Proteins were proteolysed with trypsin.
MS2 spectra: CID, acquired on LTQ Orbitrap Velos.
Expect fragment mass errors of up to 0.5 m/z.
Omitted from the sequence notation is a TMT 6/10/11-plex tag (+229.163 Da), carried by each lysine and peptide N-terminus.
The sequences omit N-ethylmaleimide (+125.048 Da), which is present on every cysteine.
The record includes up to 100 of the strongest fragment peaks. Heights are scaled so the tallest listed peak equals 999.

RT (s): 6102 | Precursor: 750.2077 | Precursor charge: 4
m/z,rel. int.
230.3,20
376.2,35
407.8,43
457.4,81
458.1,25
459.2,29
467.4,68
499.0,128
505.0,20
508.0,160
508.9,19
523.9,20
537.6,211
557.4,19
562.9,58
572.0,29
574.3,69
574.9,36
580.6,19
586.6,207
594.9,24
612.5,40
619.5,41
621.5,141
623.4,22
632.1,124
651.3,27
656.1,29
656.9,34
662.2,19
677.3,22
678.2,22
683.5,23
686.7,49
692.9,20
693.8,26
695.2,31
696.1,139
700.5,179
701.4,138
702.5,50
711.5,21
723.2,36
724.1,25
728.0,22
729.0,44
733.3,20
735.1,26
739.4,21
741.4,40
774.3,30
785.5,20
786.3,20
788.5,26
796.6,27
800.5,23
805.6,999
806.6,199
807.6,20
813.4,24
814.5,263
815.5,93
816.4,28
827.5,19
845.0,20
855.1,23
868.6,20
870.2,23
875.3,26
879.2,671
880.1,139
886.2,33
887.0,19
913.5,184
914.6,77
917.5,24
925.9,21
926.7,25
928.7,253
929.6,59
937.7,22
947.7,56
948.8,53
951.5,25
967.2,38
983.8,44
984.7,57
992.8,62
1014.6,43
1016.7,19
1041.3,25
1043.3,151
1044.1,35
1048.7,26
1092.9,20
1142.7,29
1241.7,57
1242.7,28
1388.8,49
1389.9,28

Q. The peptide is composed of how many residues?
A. Residues: 21.

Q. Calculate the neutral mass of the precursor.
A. From (m/z − 1.00728) × 4 we get 2996.802 Da.

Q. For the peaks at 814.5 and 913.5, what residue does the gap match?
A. For a gap of 99.0, the match is valine (V), with residue mass 99.1.

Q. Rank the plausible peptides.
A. LLTSGIVTQVFPLHDTEALKK
Chance of being right: 0.99

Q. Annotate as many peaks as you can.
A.
ion	m/z
y1	376.2
y7++	632.1
y8++	700.5
y10++	805.6
y10+++	537.6
y11++	879.2
y11+++	586.6
y12++	928.7
y13++	992.8
y14++	1043.3
y14+++	696.1
b3	557.4
b6	814.5
b7	913.5
b7++	457.4
b8	1014.6
b8++	508.0
b9	1142.7
b10	1241.7
b10++	621.5
b11	1388.8
b14++	868.6
b5-H2O	683.5
b6 M+1	815.5
b7 M+1	914.6
b10 M+1	1242.7
b11 M+1	1389.9

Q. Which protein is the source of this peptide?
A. Anoctamin-10 (Ano10, Q8BH79), residues 161 to 181.

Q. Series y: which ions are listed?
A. y1, y7, y8, y10, y11, y12, y13 and y14.

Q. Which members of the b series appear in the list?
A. b3, b6, b7, b8, b9, b10, b11 and b14.